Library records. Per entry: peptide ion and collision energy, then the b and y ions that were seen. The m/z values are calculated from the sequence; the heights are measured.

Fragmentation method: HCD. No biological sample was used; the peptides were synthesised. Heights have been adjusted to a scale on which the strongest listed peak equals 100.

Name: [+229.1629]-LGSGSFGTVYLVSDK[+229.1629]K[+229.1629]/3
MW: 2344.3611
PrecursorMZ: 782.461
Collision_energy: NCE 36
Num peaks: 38
343.254 30 b1
367.270 100 y2++
376.276 25 y1
400.276 11 b2
424.784 6 y3++
468.300 21 y4++
487.308 11 b3
517.834 19 y5++
544.329 8 b4
574.376 15 y6++
631.361 20 b5
655.908 18 y7++
705.442 8 y8++
733.534 32 y2
755.966 4 y9++
778.430 18 b6
784.477 6 y10++
835.451 17 b7
848.561 14 y3
858.011 5 y11++
901.527 3 y12++
930.038 5 y13++
935.593 60 y4
936.499 31 b8
973.554 5 y14++
985.554 7 b15++
1002.064 21 y15++
1034.661 38 y5
1035.567 36 b9
1147.745 21 y6
1198.631 23 b10
1310.808 21 y7
1409.877 6 y8
1410.783 10 b12
1497.815 1 b13
1510.925 1 y9
1567.946 3 y10
1612.842 13 b14

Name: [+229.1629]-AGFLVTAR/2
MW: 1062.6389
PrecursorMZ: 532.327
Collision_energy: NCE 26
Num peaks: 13
175.119 100 y1
246.156 9 y2
301.207 29 b1
347.204 6 y3
358.229 9 b2
446.272 7 y4
505.297 14 b3
618.381 46 b4
706.425 7 y6
717.450 72 b5
763.446 38 y7
818.497 40 b6
889.534 44 b7

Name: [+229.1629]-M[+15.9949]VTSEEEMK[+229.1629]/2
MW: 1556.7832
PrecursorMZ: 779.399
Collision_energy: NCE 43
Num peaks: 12
376.276 100 y1
377.206 44 b1
476.274 6 b2
507.316 79 y2
577.322 4 b3
636.359 39 y3
765.401 27 y4
894.444 20 y5
922.439 2 b6
981.476 44 y6
1082.524 23 y7
1181.592 11 y8

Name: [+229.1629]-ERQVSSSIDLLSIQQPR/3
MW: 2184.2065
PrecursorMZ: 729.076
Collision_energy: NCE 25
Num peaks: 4
616.328 4 b9++
672.870 2 b10++
729.412 100 b11++
954.573 1 y8

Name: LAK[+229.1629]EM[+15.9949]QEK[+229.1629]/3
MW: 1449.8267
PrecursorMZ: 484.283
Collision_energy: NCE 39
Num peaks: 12
185.128 25 b2
271.697 12 b3++
336.218 6 b4++
376.276 100 y1
390.710 4 y4++
409.736 5 b5++
505.318 85 y2
542.386 34 b3
633.377 62 y3
633.860 21 y6++
669.379 9 y7++
671.429 22 b4